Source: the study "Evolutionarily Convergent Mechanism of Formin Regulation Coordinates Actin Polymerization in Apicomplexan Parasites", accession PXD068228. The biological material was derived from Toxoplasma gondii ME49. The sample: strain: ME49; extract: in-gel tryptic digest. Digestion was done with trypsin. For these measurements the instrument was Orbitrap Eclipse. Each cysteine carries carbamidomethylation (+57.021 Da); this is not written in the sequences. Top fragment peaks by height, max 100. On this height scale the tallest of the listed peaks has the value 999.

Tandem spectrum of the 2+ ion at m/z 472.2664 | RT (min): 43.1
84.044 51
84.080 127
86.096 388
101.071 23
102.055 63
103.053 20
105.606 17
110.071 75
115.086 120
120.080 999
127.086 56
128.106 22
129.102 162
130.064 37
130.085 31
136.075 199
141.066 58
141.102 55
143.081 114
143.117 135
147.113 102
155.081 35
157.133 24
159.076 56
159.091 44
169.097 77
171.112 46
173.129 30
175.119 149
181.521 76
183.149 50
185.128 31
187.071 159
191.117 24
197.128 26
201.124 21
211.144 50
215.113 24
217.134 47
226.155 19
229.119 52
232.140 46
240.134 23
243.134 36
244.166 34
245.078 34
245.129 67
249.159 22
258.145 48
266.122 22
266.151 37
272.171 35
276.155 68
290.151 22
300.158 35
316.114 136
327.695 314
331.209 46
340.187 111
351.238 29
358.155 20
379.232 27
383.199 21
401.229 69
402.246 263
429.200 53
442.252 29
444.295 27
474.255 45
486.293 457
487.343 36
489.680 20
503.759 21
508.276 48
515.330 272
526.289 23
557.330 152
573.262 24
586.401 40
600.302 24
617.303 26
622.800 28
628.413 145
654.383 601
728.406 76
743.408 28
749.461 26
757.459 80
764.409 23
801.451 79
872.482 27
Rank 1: ADELIAVGR
Probability correct: 99%
Mods: none
Mass error: +5.1 ppm
Matched intensity: 25%
Bonds covered: 8 of 8
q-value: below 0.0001
Source protein: Ferlin 2 (TGRH88_069870, A0A7J6K2G0)
Location: 255-263
Species: Toxoplasma gondii
Residues the ladder does not order: none
Peak identities:
175.119  y1
232.140  y2
331.209  y3
402.246  y4
515.330  y5
628.413  y6
757.459  y7
379.232  y7²⁺
872.482  y8
187.071  b2
316.114  b3
429.200  b4
215.113  y2-NH3
159.076  a2
84.044  Imm-E-H2O
86.096  Imm-L/I
102.055  Imm-E